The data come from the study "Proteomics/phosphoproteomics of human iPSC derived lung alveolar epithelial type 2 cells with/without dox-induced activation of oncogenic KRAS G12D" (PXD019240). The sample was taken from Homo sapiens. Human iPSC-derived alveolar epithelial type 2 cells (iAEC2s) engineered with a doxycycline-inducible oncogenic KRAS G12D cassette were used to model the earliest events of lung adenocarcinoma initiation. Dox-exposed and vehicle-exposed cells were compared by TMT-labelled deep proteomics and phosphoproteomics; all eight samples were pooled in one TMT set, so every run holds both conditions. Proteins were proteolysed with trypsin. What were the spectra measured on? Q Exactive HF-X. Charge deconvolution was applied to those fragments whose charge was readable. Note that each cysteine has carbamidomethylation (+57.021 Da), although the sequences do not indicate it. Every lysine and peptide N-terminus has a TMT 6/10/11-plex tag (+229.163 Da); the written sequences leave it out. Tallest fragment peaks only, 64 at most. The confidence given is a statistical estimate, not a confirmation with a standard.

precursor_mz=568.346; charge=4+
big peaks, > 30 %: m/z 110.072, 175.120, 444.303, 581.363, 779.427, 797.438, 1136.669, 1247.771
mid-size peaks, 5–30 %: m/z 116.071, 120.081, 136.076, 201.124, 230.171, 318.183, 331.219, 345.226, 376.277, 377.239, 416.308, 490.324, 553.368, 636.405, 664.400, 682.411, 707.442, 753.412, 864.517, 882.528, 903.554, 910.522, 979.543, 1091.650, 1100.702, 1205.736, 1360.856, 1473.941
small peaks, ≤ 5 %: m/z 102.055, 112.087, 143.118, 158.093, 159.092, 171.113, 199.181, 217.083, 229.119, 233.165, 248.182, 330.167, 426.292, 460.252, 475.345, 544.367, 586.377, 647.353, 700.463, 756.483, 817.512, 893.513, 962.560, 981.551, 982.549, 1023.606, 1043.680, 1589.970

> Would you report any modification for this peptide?
No.

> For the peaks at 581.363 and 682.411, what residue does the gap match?
Observed difference: 101.048. Matching residue: threonine (T). Residue mass: 101.048.

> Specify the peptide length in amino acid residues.
Peptide length = 16 residues.

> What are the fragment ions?
  175.120 y1
  345.226 y3
  460.252 y4
  817.512 y5
  1043.680 y7
  1100.702 y8
  1247.771 y9
  1360.856 y10
  1473.941 y11
  331.219 b1
  444.303 b2
  581.363 b3
  682.411 b4
  797.438 b5
  910.522 b6
  1023.606 b7
  158.093 y1-NH3
  426.292 b2-H2O
  664.400 b4-H2O
  779.427 b5-H2O
  416.308 a2
  553.368 a3
  882.528 a6
  143.118 int GL-CO
  171.113 int GL
  201.124 int DI-CO
  217.083 int TD
  229.119 int DI
  318.183 int LFG
  330.167 int TDI
  586.377 int IKD
  110.072 immonium H
  112.087 immonium R-NH3
  120.081 immonium F
  230.171 cleaved tag

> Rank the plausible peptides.
TLHTDILFGLIKDVAR, probability 99%

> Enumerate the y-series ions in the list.
y1, y3, y4, y5, y7, y8, y9, y10 and y11.

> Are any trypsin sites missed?
It contains 1, located after K12.

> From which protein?
Pre-mRNA-splicing factor ATP-dependent RNA helicase DHX16 (DHX16, O60231), residues 526 to 541.